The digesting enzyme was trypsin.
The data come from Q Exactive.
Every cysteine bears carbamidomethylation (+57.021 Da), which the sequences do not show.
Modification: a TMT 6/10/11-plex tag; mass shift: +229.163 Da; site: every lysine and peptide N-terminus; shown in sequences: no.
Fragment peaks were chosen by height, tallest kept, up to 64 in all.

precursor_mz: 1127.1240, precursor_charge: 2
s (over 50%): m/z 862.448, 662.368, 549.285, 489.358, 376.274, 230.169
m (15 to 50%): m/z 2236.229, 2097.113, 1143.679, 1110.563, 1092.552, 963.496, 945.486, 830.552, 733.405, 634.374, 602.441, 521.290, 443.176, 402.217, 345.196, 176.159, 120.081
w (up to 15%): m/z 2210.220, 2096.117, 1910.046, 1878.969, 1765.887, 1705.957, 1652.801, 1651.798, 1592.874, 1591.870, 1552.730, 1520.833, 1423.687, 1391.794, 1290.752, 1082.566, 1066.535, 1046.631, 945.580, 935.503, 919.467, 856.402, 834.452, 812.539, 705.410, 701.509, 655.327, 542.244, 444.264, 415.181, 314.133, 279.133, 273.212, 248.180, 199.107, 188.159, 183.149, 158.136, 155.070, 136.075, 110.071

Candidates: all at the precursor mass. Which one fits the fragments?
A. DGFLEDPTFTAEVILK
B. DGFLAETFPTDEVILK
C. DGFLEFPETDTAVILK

DGFLAETFPTDEVILK, candidate B.

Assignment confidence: very strong, 99%
Annotation: {"imm F": 120.08, "internal PT": 199.11, "cleaved tag": 230.17, "internal PTD": 314.13, "b1": 345.20, "y1": 376.27, "b2": 402.22, "internal PTDE": 443.18, "y2": 489.36, "a3": 521.29, "internal PTDEV": 542.24, "b3": 549.29, "y3": 602.44, "a4": 634.37, "internal PTDEVI": 655.33, "b4": 662.37, "y4": 701.51, "a5": 705.41, "b5": 733.41, "y5-H2O": 812.54, "y5": 830.55, "a6": 834.45, "b6": 862.45, "a7": 935.50, "b7-H2O": 945.49, "y6": 945.58, "b7": 963.50, "y7": 1046.63, "a8": 1082.57, "b8-H2O": 1092.55, "b8": 1110.56, "y8": 1143.68, "y9": 1290.75, "y10": 1391.79, "b11": 1423.69, "y11": 1520.83, "b12": 1552.73, "y12": 1591.87, "b13": 1651.80}